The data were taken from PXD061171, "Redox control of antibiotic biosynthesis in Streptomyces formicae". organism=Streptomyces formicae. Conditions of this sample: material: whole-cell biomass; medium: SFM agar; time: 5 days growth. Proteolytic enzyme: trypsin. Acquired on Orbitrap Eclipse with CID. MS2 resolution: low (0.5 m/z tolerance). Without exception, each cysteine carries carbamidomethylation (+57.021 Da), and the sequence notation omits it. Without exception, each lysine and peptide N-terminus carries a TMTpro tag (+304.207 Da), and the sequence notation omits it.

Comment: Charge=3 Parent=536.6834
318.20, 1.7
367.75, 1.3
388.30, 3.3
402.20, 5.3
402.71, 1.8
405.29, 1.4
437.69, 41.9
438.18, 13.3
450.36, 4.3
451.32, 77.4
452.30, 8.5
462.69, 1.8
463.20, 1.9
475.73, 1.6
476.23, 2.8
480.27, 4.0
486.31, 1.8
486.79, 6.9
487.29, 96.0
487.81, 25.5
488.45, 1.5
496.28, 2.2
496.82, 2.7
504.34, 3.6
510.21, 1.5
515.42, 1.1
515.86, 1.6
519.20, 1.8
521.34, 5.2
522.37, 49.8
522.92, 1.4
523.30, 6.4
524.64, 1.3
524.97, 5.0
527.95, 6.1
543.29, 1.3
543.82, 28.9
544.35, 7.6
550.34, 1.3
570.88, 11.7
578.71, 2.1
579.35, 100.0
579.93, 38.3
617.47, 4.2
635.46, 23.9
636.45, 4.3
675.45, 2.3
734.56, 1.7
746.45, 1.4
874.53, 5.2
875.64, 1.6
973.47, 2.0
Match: LSAVAGAVIAK
How sure: 99%
Calculated monoisotopic mass: 1607.0267 Da
Matched intensity: 72%
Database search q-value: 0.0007
From protein: Trypsin-co-occurring domain-containing protein (KY5_6889, A0A291QK50)
Taxon: Streptomyces formicae
Order not shown by the fragments: L1-V4, A5-G6
Fragment matches:
m/z 402.20: b6^2
m/z 437.69: b7^2
m/z 451.32: y1
m/z 452.30: y1 isotope
m/z 487.29: b8^2
m/z 504.34: y2-H2O
m/z 522.37: y2
m/z 543.82: b9^2
m/z 579.35: b10^2
m/z 617.47: y3-H2O
m/z 635.46: y3
m/z 636.45: y3 isotope
m/z 675.45: b4
m/z 874.53: b7
m/z 875.64: b7 isotope